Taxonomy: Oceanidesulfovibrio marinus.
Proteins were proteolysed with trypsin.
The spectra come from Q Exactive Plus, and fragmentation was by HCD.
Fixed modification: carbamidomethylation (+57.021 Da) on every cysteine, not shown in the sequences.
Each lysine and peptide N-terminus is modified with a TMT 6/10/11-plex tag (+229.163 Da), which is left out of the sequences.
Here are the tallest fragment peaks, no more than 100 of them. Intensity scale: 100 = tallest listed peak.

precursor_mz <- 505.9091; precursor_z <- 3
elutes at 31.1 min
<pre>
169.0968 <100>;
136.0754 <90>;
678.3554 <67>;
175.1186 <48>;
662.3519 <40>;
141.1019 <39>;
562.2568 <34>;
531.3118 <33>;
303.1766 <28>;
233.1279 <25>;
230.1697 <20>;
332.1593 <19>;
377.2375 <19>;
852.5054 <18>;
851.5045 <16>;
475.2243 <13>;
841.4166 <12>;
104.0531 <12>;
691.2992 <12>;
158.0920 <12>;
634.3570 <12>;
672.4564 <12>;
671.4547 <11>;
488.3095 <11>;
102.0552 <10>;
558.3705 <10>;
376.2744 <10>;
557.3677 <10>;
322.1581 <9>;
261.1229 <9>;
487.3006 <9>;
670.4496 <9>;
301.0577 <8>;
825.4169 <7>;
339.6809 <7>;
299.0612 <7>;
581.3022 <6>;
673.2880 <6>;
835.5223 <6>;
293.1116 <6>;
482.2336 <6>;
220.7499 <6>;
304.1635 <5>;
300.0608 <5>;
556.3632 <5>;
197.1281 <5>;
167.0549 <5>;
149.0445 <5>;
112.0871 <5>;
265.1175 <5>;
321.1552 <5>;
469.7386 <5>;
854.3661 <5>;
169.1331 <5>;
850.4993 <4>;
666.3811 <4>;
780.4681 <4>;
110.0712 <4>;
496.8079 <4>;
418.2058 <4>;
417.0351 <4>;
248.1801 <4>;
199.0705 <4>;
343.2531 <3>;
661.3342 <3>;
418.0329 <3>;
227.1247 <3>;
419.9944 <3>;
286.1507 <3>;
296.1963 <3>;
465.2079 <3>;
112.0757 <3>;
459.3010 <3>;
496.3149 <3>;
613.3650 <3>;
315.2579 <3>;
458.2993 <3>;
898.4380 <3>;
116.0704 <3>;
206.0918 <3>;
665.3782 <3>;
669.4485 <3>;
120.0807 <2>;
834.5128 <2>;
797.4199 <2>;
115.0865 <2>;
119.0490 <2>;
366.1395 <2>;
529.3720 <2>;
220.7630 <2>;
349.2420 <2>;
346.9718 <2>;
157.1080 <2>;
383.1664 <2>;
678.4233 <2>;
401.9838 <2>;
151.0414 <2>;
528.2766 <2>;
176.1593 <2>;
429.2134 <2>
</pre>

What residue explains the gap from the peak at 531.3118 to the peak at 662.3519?
Between the peaks lies a gap of 131.0401, matching methionine (M), for which the residue mass is 131.0405.

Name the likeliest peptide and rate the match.
FPGMYESGDGAR
Conf.: near certain
Next best: nothing close

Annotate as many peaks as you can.
102.0552 is imm E, 104.0531 is imm M, 112.0871 is imm R-NH3, 120.0807 is imm F, 136.0754 is imm Y, 157.1080 is y1-H2O, 158.0920 is y1-NH3, 175.1186 is y1, 230.1697 is intact tag, 286.1507 is y3-NH3, 303.1766 is y3, 349.2420 is a1, 377.2375 is b1, 418.2058 is y4, 475.2243 is y5, 531.3118 is b3, 562.2568 is y6, 634.3570 is a4, 662.3519 is b4, 673.2880 is y7-H2O, 691.2992 is y7, 797.4199 is a5, 825.4169 is b5, 854.3661 is y8

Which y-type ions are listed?
y1, y3, y4, y5, y6, y7 and y8.

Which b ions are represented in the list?
b1, b3, b4 and b5.

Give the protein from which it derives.
Acetyl-coenzyme A synthetase (acs, A0ABX6NI47), residues 502 to 513.